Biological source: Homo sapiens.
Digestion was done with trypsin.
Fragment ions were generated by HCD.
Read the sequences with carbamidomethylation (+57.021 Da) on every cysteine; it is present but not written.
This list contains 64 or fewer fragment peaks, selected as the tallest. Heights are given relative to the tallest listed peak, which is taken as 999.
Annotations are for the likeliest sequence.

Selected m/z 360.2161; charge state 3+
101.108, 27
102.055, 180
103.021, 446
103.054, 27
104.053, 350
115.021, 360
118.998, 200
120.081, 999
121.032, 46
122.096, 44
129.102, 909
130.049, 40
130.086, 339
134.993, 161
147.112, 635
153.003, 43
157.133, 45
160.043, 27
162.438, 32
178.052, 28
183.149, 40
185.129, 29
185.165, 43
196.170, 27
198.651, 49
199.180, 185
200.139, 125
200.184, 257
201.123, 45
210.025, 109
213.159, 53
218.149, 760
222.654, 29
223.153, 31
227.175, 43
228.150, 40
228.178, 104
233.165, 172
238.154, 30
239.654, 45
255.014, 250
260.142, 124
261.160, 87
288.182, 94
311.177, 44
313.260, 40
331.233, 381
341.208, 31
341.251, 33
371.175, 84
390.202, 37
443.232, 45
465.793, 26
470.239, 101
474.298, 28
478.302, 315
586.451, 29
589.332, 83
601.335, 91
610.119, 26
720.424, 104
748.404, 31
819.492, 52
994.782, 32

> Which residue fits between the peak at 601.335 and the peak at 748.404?
The residue mass of phenylalanine (F) is 147.068, which matches the gap of 147.069.

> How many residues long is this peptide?
Its length is 9 residues.

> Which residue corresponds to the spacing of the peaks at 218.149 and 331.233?
A gap of 113.084 fits leucine or isoleucine (L/I), residue mass 113.084.

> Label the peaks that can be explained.
147.112 is y1, 218.149 is y2, 331.233 is y3, 478.302 is y4, 239.654 is y4 2+, 720.424 is y6, 819.492 is y7, 474.298 is y8 2+, 260.142 is b2, 601.335 is b5, 748.404 is b6, 129.102 is y1-H2O, 130.086 is y1-NH3, 200.139 is y2-H2O, 201.123 is y2-NH3, 589.332 is y5-H2O, 157.133 is internal LA-CO, 185.129 is internal LA, 185.165 is internal VL-CO, 213.159 is internal VL, 233.165 is internal FL-CO, 261.160 is internal FL, 341.251 is internal KVL, 390.202 is internal LEF, 101.108 is imm(K), 102.055 is imm(E), 104.053 is imm(M), 120.081 is imm(F)

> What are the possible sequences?
- MKVLEFLAK: confident